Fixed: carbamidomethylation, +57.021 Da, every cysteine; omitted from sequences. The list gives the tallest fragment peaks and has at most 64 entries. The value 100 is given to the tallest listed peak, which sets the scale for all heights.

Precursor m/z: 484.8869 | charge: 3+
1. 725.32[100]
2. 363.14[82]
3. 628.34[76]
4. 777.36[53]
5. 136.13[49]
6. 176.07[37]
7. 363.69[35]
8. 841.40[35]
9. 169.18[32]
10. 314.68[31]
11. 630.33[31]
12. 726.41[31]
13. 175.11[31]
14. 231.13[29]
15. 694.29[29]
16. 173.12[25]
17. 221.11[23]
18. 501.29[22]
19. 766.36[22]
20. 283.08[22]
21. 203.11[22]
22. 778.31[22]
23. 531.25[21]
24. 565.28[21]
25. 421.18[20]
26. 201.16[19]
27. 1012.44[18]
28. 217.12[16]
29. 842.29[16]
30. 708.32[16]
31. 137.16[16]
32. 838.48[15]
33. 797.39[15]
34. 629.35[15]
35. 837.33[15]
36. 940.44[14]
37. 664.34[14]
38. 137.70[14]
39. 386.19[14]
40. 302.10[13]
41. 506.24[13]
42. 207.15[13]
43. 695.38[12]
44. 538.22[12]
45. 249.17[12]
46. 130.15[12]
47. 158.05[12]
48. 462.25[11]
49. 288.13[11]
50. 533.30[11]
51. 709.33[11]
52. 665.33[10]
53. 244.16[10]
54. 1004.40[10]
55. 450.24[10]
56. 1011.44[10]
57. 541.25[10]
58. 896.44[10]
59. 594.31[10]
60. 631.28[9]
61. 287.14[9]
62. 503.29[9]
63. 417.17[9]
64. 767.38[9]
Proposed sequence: FTEAYFEDM(+15.99)KR
Confidence: firm
Alternative assignments: none close
Mods: oxidation on M9 | Mass error: -0.2 ppm | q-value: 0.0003 | Source protein: Cysteine--tRNA ligase (cysS, Q10XJ9) | Order not shown by the fragments: F1-T2, M9-K10
Annotation:
- 136.13: imm(Y)
- 158.05: y1-NH3
- 175.11: y1
- 221.11: a2
- 231.13: b2-H2O
- 249.17: b2
- 421.18: y6^2 or a4
- 450.24: y3
- 538.22: y8^2
- 565.28: y4
- 694.29: y5
- 695.38: y5 iso1
- 841.40: y6
- 842.29: y6 iso1
- 1004.40: y7

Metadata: organism=Trichodesmium erythraeum IMS101. Proteins were subjected to digestion with trypsin. Analysis was carried out on Orbitrap Fusion. The fragment scans are low resolution (about ±0.5 m/z).